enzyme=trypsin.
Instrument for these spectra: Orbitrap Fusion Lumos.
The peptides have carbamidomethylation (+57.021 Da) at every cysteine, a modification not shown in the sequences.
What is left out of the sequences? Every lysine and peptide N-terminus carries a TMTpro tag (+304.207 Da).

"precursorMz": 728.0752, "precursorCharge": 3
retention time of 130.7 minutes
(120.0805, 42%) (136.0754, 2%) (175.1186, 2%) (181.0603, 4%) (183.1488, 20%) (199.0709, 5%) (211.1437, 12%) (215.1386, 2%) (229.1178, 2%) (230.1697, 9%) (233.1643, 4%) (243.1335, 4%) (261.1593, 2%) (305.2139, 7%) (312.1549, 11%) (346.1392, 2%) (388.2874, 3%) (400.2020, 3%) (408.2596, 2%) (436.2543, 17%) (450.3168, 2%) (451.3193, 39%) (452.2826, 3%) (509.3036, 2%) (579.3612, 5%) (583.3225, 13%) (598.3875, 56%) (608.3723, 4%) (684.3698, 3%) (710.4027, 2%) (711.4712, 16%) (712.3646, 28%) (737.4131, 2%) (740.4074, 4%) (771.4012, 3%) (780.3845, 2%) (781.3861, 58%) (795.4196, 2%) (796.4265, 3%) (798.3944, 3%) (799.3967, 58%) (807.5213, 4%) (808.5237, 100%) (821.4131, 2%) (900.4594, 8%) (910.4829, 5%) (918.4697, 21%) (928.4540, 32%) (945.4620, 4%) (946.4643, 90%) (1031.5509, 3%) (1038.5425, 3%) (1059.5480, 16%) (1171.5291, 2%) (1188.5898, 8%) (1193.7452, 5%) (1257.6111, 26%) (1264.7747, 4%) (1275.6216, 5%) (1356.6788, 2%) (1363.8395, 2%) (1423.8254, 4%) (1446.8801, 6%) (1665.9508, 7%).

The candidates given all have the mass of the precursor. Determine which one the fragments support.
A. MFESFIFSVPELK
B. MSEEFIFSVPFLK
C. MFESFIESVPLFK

C, sequence MFESFIESVPLFK.

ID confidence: 99%
Identified fragments: [(808.52, "y4"), (946.46, "b5"), (799.40, "b4"), (781.39, "b4-18"), (598.39, "y2"), (120.08, "F immonium"), (451.32, "y1"), (928.45, "b5-18"), (712.36, "b3"), (1257.61, "b8-18"), (918.47, "a5"), (183.15, "internal PL-28"), (436.25, "b1"), (1059.55, "b6"), (711.47, "y3"), (583.32, "b2"), (211.14, "internal PL"), (1188.59, "b7"), (305.21, "cleaved tag"), (1275.62, "b8"), (233.16, "internal FI-28"), (243.13, "internal IE"), (771.40, "a4"), (684.37, "a3"), (1031.55, "a6"), (408.26, "a1"), (1356.68, "b9-18"), (215.14, "internal IE-28"), (261.16, "internal FI")]